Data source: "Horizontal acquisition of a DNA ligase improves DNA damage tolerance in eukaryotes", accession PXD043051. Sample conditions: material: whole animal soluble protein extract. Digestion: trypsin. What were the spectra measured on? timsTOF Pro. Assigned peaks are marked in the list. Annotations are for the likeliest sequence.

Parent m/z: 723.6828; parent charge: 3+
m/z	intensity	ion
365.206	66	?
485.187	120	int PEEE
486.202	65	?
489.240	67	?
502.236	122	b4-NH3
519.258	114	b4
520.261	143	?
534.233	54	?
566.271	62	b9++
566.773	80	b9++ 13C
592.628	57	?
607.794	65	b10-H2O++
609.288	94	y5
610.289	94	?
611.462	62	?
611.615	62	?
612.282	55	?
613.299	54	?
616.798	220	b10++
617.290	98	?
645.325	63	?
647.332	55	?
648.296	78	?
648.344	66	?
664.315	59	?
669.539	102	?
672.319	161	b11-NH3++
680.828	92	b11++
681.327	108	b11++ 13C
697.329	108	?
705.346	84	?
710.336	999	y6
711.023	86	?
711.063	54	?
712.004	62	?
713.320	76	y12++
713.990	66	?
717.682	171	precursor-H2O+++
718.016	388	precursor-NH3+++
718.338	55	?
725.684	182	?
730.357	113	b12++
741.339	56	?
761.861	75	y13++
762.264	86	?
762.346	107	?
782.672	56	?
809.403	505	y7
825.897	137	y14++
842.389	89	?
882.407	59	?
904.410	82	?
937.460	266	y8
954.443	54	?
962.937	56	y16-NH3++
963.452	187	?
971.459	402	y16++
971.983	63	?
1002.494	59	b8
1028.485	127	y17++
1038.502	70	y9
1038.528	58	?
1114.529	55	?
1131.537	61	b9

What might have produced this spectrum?
LNYQKPEEETQVTEDAFK (prob. 99%)

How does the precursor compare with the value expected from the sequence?
With a calculated m/z of 723.6831, the error comes to -0.4 ppm.

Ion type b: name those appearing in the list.
b4, b8, b9, b10, b11 and b12.

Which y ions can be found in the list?
y5, y6, y7, y8, y9, y12, y13, y14, y16 and y17.

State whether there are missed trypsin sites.
Missed sites: 0.